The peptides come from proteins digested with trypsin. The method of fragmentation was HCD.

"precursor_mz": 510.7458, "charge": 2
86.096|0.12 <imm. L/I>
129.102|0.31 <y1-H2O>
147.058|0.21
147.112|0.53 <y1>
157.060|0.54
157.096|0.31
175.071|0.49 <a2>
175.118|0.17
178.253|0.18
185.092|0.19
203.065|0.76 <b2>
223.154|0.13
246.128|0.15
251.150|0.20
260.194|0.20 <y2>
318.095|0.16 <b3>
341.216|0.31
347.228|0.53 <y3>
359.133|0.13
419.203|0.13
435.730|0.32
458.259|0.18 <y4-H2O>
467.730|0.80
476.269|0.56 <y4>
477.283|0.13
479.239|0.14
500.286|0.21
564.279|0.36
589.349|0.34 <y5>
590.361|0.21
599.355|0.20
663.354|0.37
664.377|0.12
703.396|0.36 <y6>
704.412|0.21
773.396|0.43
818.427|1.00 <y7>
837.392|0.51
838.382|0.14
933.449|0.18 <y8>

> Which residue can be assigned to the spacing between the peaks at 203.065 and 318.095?
Spacing 115.030 -> aspartate (D), residue mass 115.027.

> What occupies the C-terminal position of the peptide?
It is lysine (K).

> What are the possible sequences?
SDDNIESIK
Assignment confidence: 99%

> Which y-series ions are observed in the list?
y1, y2, y3, y4, y5, y6, y7 and y8.

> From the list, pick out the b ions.
b2 and b3.